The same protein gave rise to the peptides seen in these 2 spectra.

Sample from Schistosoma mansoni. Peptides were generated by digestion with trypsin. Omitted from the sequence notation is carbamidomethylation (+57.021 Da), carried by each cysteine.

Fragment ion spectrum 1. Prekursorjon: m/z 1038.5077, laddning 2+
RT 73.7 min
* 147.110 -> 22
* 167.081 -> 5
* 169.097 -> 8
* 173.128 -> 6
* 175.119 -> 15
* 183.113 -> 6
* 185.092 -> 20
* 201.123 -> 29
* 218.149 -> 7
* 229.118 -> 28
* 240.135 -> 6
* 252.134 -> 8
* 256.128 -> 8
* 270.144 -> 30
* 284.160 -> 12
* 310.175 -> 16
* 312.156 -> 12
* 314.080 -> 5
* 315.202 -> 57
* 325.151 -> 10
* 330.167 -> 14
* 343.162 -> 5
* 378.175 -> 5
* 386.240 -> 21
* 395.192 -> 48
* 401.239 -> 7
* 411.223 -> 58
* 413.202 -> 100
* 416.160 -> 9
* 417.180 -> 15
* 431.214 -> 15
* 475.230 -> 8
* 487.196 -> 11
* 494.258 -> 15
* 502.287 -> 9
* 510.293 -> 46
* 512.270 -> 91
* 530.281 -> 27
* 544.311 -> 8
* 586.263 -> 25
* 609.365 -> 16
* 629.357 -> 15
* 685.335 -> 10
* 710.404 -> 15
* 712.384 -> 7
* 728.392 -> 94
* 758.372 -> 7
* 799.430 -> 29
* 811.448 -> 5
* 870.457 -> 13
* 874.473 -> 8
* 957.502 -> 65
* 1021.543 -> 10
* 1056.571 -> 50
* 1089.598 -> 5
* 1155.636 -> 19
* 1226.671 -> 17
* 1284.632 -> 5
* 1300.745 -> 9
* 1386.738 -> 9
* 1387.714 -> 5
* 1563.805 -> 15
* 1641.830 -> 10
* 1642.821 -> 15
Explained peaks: y2 = 218.149, y3 = 315.202, y4 = 386.240, y6 = 544.311, y8 = 728.392, y9 = 799.430, y10 = 870.457, y11 = 957.502, y12 = 1056.571, y13 = 1155.636, y14 = 1226.671, y18 = 1641.830, b2 = 201.123, y15-NH3^2+ = 685.335, b2-H2O = 183.113, b3-H2O = 270.144, b4-H2O = 417.180, b14-CH4SO = 1284.632, a2 = 173.128, internal AAP = 240.135, internal PSA = 256.128, internal APSS = 343.162, internal PSAC = 416.160, internal PSACA = 487.196, internal PSACAV = 586.263, y18 iso1 = 1642.821
Likeliest peptide: LSSM(ox)PSACAVVSAAPSSAAPAK - 0.99

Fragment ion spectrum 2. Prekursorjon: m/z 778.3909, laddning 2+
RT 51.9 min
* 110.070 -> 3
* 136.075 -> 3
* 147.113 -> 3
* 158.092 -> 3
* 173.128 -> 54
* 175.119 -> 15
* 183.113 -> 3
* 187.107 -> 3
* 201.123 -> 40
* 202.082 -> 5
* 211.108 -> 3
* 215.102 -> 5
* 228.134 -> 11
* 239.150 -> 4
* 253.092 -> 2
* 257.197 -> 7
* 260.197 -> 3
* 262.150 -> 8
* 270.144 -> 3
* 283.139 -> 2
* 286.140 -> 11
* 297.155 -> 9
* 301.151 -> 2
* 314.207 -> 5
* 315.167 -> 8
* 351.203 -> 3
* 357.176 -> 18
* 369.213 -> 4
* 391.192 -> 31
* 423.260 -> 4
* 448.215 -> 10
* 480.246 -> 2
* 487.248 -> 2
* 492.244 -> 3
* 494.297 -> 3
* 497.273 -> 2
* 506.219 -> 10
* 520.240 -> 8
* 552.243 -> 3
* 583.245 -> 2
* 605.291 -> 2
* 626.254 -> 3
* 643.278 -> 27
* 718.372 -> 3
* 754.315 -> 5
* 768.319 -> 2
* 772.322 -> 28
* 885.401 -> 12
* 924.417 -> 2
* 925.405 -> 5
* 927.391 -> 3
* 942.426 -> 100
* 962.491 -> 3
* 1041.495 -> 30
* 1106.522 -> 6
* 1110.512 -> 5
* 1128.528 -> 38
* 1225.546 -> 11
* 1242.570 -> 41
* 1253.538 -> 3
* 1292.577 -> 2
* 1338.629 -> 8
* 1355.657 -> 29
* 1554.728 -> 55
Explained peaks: y1 = 175.119, y3 = 391.192, y4 = 506.219, y5 = 643.278, y6 = 772.322, y7 = 885.401, y8 = 942.426, y9 = 1041.495, y10 = 1128.528, y11 = 1242.570, y12 = 1355.657, b2 = 201.123, b3 = 314.207, y1-NH3 = 158.092, y5-NH3 = 626.254, y6-H2O = 754.315, y8-H2O = 924.417, y8-NH3 = 925.405, y10-H2O = 1110.512, y11-NH3 = 1225.546, y12-NH3 = 1338.629, b2-H2O = 183.113, b5-H2O = 497.273, a2 = 173.128, internal SV = 187.107, internal NS = 202.082, internal LN = 228.134, internal HD = 253.092, internal NSV-H2O = 283.139, internal LNS-H2O = 297.155, internal NSV = 301.151, internal LNS = 315.167, immonium H = 110.070
Likeliest peptide: TVLNSVGIEHDSER - 0.99

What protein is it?
Large ribosomal subunit protein P2 (G4VFI4).

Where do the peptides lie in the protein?
TVLNSVGIEHDSER (25-38), LSSMPSACAVVSAAPSSAAPAK (62-83).

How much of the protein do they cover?
32% of the protein: 36 of 114 residues.